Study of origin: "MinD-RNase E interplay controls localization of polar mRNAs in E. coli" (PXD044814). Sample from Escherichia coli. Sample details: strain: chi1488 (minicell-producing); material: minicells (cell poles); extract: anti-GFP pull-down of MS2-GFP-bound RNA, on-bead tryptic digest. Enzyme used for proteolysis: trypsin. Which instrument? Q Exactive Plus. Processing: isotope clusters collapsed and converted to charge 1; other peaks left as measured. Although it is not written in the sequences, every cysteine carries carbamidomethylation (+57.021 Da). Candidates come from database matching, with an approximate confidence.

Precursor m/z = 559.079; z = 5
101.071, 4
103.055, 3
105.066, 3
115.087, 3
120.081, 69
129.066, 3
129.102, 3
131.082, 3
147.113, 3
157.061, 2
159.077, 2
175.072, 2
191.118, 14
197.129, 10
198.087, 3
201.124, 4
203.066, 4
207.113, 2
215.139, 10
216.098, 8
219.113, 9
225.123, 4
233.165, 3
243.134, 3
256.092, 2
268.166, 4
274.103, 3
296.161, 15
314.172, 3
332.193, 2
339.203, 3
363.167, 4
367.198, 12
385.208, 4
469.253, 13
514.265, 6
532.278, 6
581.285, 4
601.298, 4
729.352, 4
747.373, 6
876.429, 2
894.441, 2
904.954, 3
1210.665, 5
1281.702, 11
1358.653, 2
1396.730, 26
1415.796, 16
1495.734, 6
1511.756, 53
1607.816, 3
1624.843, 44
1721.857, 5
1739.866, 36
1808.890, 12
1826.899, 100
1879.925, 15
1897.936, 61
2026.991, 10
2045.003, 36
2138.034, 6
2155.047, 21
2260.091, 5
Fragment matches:
147.113,y1 +K
332.193,y3 +GQ
469.253,y4 +H
1210.665,y10
1281.702,y11 +A
1396.730,y12 +D
1511.756,y13 +D
1624.843,y14 +L
1739.866,y15 +D
1826.899,y16 +S
1897.936,y17 +A
2045.003,y18 +F
2260.091,y20 +SQ
243.134,b2 +EL
314.172,b3 +A
385.208,b4 +A
532.278,b5 +F
747.373,b7 +SQ
894.441,b8 +F
129.102,y1-H2O
1607.816,y14-NH3
1721.857,y15-H2O
1808.890,y16-H2O
904.954,y16-H2O++
1879.925,y17-H2O
2026.991,y18-H2O
2155.047,y19-H2O
225.123,b2-H2O
296.161,b3-H2O
367.198,b4-H2O
514.265,b5-H2O
601.298,b6-H2O
729.352,b7-H2O
876.429,b8-H2O
215.139,a2
131.082,int. AS-CO
159.077,int. AS
175.072,int. SD-CO
191.118,int. AF-CO
198.087,int. SQ-H2O
203.066,int. SD
216.098,int. SQ
219.113,int. AF
256.092,int. ASD-H2O
274.103,int. ASD
363.167,int. FSQ
101.071,Q immonium
120.081,F immonium
Top candidate: ELAAFSQFASDLDDATRKQLDHGQK
Probability: 99%
Could also be: nothing close
Modified residues: none
Elemental formula: C120H187N35O42
Residues whose order the peaks leave open: E1-L2, S6-Q7, T16-D21, G23-Q24